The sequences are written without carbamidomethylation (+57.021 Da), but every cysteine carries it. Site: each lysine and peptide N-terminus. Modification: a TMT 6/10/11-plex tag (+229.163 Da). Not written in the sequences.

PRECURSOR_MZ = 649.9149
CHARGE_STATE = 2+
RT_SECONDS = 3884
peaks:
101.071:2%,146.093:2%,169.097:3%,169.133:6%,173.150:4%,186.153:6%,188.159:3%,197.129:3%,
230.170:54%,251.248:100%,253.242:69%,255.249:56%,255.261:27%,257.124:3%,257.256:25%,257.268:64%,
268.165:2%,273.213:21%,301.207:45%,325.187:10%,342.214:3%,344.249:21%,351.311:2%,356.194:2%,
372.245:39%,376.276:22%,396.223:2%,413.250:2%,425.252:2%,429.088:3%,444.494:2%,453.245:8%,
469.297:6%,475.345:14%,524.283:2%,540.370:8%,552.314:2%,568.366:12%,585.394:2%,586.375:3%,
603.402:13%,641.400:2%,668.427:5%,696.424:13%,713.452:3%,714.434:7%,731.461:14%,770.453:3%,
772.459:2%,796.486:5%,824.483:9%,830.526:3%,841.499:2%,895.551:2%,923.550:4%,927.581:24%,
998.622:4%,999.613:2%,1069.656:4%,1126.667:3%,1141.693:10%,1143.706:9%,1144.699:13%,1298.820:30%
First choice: AAPVQQVK
Certainty: confident
Formula: C53[13C]8H105N13[15N]2O15
Precursor mass error: +2.2 ppm
Bonds covered: 7 of 7
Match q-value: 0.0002
Observed mass: 1297.815 Da
Ions assigned:
ion	m/z
imm. Q	101.071
cleaved tag	230.170
APV internal	268.165
a_1	273.213
b_1	301.207
PVQ internal	325.187
a_2	344.249
VQQ internal	356.194
b_2	372.245
y_1	376.276
APVQ internal	396.223
PVQQ internal	453.245
b_3	469.297
y_2	475.345
a_4	540.370
PVQQV internal	552.314
b_4	568.366
y_3-18	585.394
y_3-17	586.375
y_3	603.402
precursor-17(2+)	641.400
a_5	668.427
b_5	696.424
y_4-18	713.452
y_4-17	714.434
y_4	731.461
a_6	796.486
b_6	824.483
y_5	830.526
a_7	895.551
b_7	923.550
y_6	927.581
y_7	998.622
precursor	1298.820

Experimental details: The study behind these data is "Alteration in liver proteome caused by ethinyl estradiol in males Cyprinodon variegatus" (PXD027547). Origin (species): Cyprinodon variegatus. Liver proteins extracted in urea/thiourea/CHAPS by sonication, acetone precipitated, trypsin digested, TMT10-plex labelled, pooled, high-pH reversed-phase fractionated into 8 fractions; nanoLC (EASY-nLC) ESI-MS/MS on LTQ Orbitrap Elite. Conditions of this sample: run type: fraction series; material: liver; sex: male; TMT mix: 5 ethinyl estradiol 100 ng/L pools and 5 solvent control (DMSO) pools; time: 7 days exposure. The digesting enzyme was trypsin. For these measurements the instrument was LTQ Orbitrap Elite.